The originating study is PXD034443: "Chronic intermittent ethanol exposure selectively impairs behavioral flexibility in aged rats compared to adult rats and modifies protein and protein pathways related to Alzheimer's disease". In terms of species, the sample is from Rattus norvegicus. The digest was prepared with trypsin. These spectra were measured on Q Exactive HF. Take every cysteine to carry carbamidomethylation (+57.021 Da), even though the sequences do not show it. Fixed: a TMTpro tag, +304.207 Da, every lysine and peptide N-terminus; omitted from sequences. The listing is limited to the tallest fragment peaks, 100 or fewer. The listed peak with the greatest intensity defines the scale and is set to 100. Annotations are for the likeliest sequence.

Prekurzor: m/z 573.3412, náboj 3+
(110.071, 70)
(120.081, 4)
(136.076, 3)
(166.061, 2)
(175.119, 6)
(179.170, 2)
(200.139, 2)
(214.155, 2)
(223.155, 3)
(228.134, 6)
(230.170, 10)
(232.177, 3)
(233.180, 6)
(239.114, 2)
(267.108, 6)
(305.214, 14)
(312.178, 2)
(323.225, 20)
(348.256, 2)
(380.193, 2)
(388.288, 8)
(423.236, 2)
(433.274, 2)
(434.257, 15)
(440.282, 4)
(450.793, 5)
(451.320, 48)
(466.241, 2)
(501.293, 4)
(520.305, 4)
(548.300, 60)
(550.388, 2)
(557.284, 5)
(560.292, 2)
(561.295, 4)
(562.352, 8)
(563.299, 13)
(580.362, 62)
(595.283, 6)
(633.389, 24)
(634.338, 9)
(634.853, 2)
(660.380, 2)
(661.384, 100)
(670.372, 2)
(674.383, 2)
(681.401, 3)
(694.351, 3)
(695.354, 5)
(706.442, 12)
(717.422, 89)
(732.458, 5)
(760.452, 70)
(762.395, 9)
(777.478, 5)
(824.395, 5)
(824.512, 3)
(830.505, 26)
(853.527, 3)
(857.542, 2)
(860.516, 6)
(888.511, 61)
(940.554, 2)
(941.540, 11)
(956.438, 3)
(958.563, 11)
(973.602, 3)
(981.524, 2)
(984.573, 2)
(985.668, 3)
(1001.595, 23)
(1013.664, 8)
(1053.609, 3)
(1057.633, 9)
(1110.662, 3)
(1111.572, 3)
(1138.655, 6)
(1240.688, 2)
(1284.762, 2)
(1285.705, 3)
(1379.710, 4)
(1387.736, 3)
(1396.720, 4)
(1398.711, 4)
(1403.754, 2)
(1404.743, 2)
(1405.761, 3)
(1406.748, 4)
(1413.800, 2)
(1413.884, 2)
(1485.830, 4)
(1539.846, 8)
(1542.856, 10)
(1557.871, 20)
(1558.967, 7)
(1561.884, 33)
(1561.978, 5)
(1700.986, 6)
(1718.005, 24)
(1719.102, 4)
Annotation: 661.384: b3; 717.422: y3; 760.452: b4; 110.071: imm(H); 580.362: y2; 888.511: b5; 548.300: b2; 451.320: y1; 830.505: y4; 633.389: a3; 1718.005: prec; 1001.595: b6; 434.257: b1; 305.214: whole tag; 941.540: y5-NH3; 958.563: y5; 1057.633: y6; 562.352: y2-H2O; 228.134: int NI; 860.516: a5; 267.108: int HE; 1138.655: b7; 732.458: a4; 520.305: a2; 973.602: a6; 1110.662: a7; 239.114: int HE-CO; 940.554: y5-H2O; 984.573: b6-NH3; 1284.762: y8; 200.139: int NI-CO; 380.193: int LHE
Candidate peptides:
1. ENIVQLHEK | 99%
Monoisotopic mass: 1717.0020 Da
Intensity explained: 69%
Backbone bonds with an ion: 8 of 8
From protein: RCG28487 (Gbp7, A6HW64)
Protein positions: 525-533
Species: Rattus norvegicus
Measured neutral mass: 1717.002 Da
Order not fixed by the main ion series: none